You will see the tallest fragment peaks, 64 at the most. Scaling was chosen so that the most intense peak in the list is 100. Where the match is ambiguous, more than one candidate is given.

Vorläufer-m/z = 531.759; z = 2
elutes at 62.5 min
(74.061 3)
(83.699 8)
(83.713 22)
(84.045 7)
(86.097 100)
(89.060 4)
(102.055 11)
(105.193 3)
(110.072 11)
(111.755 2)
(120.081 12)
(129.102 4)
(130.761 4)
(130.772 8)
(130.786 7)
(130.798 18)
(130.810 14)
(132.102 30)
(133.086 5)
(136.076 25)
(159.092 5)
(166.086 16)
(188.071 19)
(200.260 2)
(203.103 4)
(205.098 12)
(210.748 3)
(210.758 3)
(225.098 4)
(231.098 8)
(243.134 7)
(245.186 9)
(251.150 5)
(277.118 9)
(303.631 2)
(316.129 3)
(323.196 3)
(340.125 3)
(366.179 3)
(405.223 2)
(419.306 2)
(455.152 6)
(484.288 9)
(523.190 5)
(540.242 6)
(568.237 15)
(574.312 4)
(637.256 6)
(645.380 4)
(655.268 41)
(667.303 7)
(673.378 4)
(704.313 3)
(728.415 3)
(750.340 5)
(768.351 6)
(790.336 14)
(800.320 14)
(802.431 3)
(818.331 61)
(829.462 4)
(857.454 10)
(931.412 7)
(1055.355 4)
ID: LHDSSDYLL
Match confidence: 99%
Modified residues: none; Molecular formula: C47H71N11O17; Share of listed intensity explained: 50%; Measured neutral mass: 1061.503 Da; Order not fixed by the main ion series: L1-H2
Marked peaks:
* 132.102 = y1
* 245.186 = y2
* 251.150 = b2
* 366.179 = b3
* 540.242 = b5
* 655.268 = b6
* 818.331 = b7
* 931.412 = b8
* 637.256 = b6-H2O
* 800.320 = b7-H2O
* 790.336 = a7
* 86.097 = Imm-L/I
* 110.072 = Imm-H
* 136.076 = Imm-Y
Likely interfering peptide: SHDDIVTEF (2+, m/z 531.74): y1 166.086, b2 225.098, b3 340.125, b4 455.152, b5 568.237, b6 667.303, b7 768.351

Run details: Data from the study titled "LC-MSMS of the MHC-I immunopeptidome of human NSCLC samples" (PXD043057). Species sampled: Homo sapiens. Recorded for this sample: material: lung tumor tissue; clinical group: non-small cell lung carcinoma; extract: MHC class I immunoprecipitation (W6/32), eluted peptides. Enzyme: none (no digestion step). MS/MS acquired on orbitrap.